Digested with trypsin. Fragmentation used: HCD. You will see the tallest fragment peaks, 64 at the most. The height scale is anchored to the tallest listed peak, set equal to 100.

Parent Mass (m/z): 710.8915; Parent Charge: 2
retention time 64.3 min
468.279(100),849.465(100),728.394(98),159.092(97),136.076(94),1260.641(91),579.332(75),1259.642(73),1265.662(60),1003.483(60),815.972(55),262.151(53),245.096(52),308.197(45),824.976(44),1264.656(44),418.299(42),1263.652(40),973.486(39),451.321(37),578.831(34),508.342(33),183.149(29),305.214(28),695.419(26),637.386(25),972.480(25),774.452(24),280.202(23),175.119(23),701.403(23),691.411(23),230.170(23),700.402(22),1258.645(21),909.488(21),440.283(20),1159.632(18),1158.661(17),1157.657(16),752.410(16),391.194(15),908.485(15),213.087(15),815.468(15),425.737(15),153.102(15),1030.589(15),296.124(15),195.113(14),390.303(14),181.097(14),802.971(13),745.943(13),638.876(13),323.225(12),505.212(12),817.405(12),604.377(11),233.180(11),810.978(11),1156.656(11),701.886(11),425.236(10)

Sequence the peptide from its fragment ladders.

The precursor's neutral mass is 1419.768 Da, given m/z 710.8915 and charge 2+.

y ladder (C-terminus first), start = water + proton (19.018):
y1 175.119: +156.101 = R
y2 262.151: +87.032 = S
y3 391.194: +129.043 = E
y? 817.405: +426.211 = a stretch that the mass alone does not identify
y? 1003.483: +186.078 = W
The last y ion falls 417.29 short of MH+, which corresponds to L/I with the terminal +304.21

b ladder, read from the N-terminal end, beginning with a proton (1.007):
b1 418.299: +417.292 = L/I with the terminal +304.21
b2 604.377: +186.078 = W
b3 691.411: +87.034 = S
b? 1030.589: +339.178 = a stretch that the mass alone does not identify
b? 1159.632: +129.043 = E
The whole peptide (MH+ - H2O) lies 243.13 above the last b ion, matching possibly R + S (order not shown)

That gives [+304.2071]-LWS{339.178}ESR; these steps do not settle the rest. L = Leu or Ile.

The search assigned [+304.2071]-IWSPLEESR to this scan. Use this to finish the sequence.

339.178 = PLE (calculated 339.179)
Its calculated mass is 1419.768 Da, and the precursor gives 1419.768.

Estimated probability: 0.99
Annotated peaks: 159.092 (imm W); 175.119 (y1); 262.151 (y2); 305.214 (whole tag); 390.303 (a1); 391.194 (y3); 418.299 (b1); 604.377 (b2); 691.411 (b3); 701.886 (prec-H2O++); 817.405 (y7); 1003.483 (y8); 1030.589 (b6); 1159.632 (b7)